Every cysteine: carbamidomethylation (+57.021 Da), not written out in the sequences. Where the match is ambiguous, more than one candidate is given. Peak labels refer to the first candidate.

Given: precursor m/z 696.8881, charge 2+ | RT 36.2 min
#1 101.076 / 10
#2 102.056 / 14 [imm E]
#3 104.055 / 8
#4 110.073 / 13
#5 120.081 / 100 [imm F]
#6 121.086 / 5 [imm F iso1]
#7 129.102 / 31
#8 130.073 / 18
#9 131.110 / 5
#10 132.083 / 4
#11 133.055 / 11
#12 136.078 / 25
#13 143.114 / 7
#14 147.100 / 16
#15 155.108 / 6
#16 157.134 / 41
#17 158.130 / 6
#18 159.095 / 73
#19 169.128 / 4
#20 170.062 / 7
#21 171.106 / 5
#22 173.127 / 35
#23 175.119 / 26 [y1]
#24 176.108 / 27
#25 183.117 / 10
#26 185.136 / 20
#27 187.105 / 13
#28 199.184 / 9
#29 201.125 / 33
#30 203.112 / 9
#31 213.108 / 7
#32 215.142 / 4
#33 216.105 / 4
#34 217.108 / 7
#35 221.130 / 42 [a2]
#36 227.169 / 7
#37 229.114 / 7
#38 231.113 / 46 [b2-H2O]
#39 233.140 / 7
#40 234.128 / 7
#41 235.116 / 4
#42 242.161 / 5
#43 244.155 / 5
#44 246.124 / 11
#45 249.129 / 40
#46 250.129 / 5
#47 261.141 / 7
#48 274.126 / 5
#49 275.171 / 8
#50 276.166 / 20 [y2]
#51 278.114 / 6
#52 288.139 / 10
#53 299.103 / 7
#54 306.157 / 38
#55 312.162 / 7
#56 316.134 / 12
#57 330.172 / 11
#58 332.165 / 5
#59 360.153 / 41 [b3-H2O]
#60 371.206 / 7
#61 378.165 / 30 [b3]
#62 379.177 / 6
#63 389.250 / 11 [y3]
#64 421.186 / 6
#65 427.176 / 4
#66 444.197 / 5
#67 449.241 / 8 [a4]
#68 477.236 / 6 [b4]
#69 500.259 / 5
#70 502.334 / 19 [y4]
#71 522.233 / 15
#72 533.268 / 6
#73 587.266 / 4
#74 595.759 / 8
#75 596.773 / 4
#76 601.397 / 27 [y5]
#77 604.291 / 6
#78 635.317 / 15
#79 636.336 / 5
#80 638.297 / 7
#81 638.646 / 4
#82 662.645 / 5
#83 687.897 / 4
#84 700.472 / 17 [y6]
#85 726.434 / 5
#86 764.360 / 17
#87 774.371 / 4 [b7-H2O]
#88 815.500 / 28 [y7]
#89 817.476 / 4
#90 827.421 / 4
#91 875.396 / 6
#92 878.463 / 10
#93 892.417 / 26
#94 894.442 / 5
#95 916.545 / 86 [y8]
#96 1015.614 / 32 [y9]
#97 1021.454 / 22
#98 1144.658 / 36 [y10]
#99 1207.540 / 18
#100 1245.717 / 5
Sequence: FTEVTDVVLITR
Posterior probability: 0.99
Modified residues: none
Molecular formula: C63H105N15O20
Explained intensity: 40%
Bonds covered: 10 of 11
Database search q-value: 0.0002
From protein: L-arabinose-binding periplasmic protein (araF, P02924)
Protein's organism: Escherichia coli
Order not shown by the fragments: F1-T2

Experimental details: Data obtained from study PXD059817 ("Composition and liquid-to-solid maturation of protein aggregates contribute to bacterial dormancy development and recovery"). Derived from Escherichia coli. Peptides were produced with trypsin as the protease. Recorded on Q Exactive HF.